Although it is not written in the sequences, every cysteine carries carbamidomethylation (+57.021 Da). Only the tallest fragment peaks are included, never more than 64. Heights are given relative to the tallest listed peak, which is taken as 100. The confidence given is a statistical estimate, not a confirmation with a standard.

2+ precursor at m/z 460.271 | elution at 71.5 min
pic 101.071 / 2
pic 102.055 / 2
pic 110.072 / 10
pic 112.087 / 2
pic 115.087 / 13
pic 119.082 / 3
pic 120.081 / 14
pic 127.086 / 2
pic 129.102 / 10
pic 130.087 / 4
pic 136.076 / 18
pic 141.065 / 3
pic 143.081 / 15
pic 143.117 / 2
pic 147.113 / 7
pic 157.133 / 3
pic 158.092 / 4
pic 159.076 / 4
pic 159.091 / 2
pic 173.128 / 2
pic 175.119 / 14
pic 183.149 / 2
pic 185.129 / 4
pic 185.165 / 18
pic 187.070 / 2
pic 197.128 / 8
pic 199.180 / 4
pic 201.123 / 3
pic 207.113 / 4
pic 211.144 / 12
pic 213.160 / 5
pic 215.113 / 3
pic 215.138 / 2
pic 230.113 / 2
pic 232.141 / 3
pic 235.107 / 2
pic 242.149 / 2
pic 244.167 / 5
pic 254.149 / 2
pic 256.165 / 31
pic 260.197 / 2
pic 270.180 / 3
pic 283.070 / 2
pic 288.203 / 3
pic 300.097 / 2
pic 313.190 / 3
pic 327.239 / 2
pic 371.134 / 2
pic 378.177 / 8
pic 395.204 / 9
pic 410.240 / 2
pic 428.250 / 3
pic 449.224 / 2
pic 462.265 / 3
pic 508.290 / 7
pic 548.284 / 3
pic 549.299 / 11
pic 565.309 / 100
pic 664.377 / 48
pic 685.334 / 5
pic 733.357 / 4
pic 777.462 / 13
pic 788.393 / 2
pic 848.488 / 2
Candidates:
- AALVGIYGR | 99%
PTMs: none
Bonds covered: 7 of 8
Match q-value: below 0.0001
Residues whose order the peaks leave open: none
Fragment assignments:
565.309: y5
664.377: y6
256.165: b3
185.165: internal LV-28
136.076: immonium Y
143.081: b2
175.119: y1
777.462: y7
115.087: a2
395.204: y3
378.177: y3-17
508.290: y4
213.160: internal LV
158.092: y1-17
185.129: internal AL
270.180: internal LVG
232.141: y2
157.133: internal AL-28
215.113: y2-17
548.284: y5-17
112.087: immonium R-17

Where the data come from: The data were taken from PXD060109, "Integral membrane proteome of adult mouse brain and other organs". organism=Mus musculus. Sample details: genotype: wild type; material: forebrain; extract: integral membrane fraction (carbonate-extracted); time: adult. Protein cleavage by trypsin.